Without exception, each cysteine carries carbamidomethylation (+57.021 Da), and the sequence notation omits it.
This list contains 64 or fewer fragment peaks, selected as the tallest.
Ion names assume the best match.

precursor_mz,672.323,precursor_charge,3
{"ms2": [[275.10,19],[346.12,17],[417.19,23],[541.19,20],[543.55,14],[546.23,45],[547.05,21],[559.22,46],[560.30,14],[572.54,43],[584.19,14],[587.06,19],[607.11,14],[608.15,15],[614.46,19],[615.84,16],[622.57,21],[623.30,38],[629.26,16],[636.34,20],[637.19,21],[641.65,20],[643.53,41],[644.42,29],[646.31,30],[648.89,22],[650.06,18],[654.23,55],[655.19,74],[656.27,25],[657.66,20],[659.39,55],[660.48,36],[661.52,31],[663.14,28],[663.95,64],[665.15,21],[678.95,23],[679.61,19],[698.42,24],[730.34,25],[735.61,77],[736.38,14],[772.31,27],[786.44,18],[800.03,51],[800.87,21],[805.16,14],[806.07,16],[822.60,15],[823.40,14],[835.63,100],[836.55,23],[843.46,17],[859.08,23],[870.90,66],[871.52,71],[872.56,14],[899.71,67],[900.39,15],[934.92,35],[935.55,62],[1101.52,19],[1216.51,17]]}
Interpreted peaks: y3 at 275.10, y4 at 346.12, y5 at 417.19, y6 at 546.23, y6 iso1 at 547.05, b12++ at 587.06, b13++ at 643.53, b7-H2O at 655.19, y7 at 659.39, b14++ at 678.95, y8 at 730.34, b15++ at 735.61, b8 at 786.44, b16++ at 800.03, b17++ at 835.63, y9 at 843.46, b18++ at 870.90, b19++ at 899.71, b20++ at 934.92, b11 at 1101.52
Proposed peptide: GDEAGDQLLSDALALEAAGAQ
Estimated probability: 99%
Mods: none; Theoretical neutral mass: 2013.9491 Da; Explained intensity: 42%; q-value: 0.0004; Measured neutral mass: 2013.947 Da; Specificity: one end was not made by the enzyme; Residues the ladder does not order: G1-L8, L9-D11

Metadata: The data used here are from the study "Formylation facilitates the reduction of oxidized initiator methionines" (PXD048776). Sample: Escherichia coli. Recorded for this sample: method: C18 nanoLC, Orbitrap Fusion Lumos, positive mode, DDA CID. The proteins were cleaved with trypsin. The peptide ions were fragmented by CID. Fragment m/z values are accurate only to about 0.5.